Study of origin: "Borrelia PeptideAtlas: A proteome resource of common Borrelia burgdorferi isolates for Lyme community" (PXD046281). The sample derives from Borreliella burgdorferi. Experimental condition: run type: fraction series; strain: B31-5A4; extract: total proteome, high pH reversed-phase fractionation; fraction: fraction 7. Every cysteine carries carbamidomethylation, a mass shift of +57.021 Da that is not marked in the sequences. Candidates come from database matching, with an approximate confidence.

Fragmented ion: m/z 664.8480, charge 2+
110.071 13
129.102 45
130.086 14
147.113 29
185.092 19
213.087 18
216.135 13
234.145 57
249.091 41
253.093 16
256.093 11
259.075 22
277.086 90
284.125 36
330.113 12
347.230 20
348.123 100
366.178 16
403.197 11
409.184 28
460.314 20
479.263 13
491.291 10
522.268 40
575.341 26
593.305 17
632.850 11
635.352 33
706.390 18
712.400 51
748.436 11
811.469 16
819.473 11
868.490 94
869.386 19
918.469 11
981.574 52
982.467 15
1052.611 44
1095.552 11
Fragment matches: 348.123 [b3+], 868.490 [y8+], 277.086 [b2+], 234.145 [y2+], 981.574 [y9+], 712.400 [y6+], 129.102 [y1-H2O+], 1052.611 [y10+], 249.091 [a2+], 284.125 [b3-CH4SO+], 147.113 [y1+], 409.184 [int GVHD], 575.341 [y5+], 259.075 [b2-H2O+], 460.314 [y4+], 347.230 [y3+], 869.386 [b8+], 213.087 [b2-CH4SO+], 253.093 [int HD], 366.178 [int HDI], 811.469 [y7+], 982.467 [b9+], 130.086 [y1-NH3+], 216.135 [y2-H2O+], 110.071 [Imm-H], 479.263 [int HDIL], 330.113 [b3-H2O+], 918.469 [b9-CH4SO+], 632.850 [parent-CH4SO++], 1095.552 [b10+], 491.291 [y9++]
Sequence: M[Oxidation]EALGVHDILSK, near certain
Modifications: oxidation on M1
Calculated mass: 1327.6806 Da
Explained intensity: 85%
Precursor neutral mass: 1327.681 Da
Residues the ladder does not order: M1-E2